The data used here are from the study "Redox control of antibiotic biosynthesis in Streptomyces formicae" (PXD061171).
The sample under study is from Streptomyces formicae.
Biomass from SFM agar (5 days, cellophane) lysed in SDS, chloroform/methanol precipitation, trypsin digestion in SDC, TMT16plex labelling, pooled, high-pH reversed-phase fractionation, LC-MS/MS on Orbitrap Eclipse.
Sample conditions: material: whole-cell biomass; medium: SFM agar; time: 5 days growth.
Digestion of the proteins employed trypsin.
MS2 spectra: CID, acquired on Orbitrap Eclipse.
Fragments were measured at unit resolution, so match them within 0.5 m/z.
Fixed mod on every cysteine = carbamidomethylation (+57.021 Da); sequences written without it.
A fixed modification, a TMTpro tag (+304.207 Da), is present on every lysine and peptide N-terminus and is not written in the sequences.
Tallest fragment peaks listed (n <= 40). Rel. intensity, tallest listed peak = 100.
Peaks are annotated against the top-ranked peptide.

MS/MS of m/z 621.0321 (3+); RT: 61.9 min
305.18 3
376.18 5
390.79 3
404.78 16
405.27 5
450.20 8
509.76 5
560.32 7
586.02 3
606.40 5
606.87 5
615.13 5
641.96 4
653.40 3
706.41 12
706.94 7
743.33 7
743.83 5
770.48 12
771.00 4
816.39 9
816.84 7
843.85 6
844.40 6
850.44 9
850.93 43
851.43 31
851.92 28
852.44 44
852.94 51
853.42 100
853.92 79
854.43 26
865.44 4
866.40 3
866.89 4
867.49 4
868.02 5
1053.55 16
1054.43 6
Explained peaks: {"450.20": "y3", "1053.55": "y8", "743.33": "y9²⁺", "376.18": "b1", "404.78": "b2²⁺", "560.32": "b5²⁺", "641.96": "b6²⁺", "706.41": "b7²⁺", "770.48": "b8²⁺", "305.18": "y2-NH3", "615.13": "p-H2O³⁺", "1054.43": "y8 iso1"}
Possible sequences:
- AKPLTYEQFR: 90%
Modifications: only the fixed ones
Molecular formula: C74[13C]14H139N17[15N]4O22
Theoretical neutral mass: 1860.0755 Da
Matched intensity: 17%
Bonds covered: 6 of 9
Protein match: AB hydrolase-1 domain-containing protein (KY5_7690c, A0A291QMC4)
Location: 151-160
Species: Streptomyces formicae